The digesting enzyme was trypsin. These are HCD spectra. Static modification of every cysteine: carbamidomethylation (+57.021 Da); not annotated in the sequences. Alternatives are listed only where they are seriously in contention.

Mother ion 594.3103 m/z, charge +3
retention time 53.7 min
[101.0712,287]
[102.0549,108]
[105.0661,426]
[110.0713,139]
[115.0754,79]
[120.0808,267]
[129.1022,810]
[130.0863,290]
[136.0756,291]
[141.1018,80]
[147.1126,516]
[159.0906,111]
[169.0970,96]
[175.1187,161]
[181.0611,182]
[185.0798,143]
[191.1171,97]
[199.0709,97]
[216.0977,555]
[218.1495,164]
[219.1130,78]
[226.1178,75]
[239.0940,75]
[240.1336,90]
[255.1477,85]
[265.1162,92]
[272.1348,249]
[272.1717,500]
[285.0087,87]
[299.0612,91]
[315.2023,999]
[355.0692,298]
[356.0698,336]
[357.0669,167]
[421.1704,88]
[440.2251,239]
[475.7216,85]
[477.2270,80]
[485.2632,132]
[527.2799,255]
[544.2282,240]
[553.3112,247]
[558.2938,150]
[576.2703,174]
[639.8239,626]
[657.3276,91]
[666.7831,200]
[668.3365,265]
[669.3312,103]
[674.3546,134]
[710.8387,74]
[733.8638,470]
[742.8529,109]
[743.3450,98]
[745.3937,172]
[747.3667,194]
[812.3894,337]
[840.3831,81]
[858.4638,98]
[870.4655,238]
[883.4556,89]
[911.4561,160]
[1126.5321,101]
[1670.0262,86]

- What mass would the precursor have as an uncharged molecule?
  From (m/z − 1.00728) × 3 we get 1779.909 Da.

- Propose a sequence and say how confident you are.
  - RDPALN[Deamidated]SGVSQKPDPAK | 0.99

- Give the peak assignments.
  315.20 is y3; 129.10 is y1-H2O; 147.11 is y1; 733.86 is b14++; 812.39 is b8; 130.09 is y1-NH3; 101.07 is imm. Q; 668.34 is b6; 527.28 is y5; 272.13 is b2; 553.31 is b5; 440.23 is b4; 870.47 is y8; 218.15 is y2; 911.46 is b9; 883.46 is a9

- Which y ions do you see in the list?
  y1, y2, y3, y5 and y8.

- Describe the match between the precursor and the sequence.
  Calc. m/z 594.3111, error -1.4 ppm.

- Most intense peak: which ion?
  The signal at m/z 315.2023 corresponds to y3, namely the last 3 residues (PAK), charge 1+.

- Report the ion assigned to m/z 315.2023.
  The peak at m/z 315.2023 belongs to y3, i.e. the last 3 residues (PAK), charge 1+.